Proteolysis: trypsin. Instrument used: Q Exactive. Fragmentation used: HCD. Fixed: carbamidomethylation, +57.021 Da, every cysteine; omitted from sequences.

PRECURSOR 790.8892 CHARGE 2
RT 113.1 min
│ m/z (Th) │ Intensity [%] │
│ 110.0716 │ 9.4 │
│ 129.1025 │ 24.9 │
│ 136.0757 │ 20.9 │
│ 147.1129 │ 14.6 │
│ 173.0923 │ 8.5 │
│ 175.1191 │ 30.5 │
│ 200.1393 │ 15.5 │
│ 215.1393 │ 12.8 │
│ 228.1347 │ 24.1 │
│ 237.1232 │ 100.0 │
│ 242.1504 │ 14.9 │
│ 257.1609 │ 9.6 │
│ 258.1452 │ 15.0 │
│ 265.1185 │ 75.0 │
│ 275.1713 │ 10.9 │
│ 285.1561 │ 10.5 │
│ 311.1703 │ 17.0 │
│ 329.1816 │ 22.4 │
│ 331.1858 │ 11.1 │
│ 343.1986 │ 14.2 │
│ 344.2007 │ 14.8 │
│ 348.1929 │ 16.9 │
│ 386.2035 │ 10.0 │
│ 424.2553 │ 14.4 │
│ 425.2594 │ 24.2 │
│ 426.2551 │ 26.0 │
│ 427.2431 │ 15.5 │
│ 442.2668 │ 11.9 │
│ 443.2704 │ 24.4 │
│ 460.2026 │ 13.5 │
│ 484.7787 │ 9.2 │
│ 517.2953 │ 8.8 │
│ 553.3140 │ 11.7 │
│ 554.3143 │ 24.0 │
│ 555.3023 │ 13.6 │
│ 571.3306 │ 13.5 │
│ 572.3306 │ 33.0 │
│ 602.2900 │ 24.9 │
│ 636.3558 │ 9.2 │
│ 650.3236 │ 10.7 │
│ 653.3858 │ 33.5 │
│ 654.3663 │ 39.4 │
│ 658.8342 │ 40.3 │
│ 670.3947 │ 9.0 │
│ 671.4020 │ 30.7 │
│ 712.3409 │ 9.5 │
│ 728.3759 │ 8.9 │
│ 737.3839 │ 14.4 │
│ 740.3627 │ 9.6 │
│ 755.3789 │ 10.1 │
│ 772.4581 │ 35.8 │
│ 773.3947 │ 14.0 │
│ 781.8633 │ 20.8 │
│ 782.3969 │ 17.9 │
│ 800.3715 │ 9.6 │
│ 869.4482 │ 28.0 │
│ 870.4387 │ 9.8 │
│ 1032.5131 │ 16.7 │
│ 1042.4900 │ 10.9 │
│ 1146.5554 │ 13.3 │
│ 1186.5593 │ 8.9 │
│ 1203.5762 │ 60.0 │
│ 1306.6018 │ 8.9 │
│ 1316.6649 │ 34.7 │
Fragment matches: y1 +K (147.1129); y2 +Q (275.1713); y4 +LE (517.2953); y7 +SQH (869.4482); y8 +Y (1032.5131); y9 +N (1146.5554); y10 +G (1203.5762); y10++ (602.2900); y11 +L (1316.6649); y11++ (658.8342); y12++ +Y (740.3627); b2 +TY (265.1185); b11 (1306.6018); y1-H2O (129.1025); y2-H2O (257.1609); y2-NH3 (258.1452); y3-H2O (386.2035); y10-NH3 (1186.5593); y11-NH3++ (650.3236); a2 (237.1232); int. LGN (285.1561); Imm-H (110.0716); Imm-Y (136.0757)
Interpretation: TYLGNYSQHLEQK
Est. probability: 99%
Modified residues: none | Calculated monoisotopic mass: 1579.7631 Da | Error: +0.5 ppm | Matched intensity: 44% | Backbone bonds with an ion: 9 of 12 | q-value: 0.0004 | Residues the ladder does not order: S7-H9, L10-E11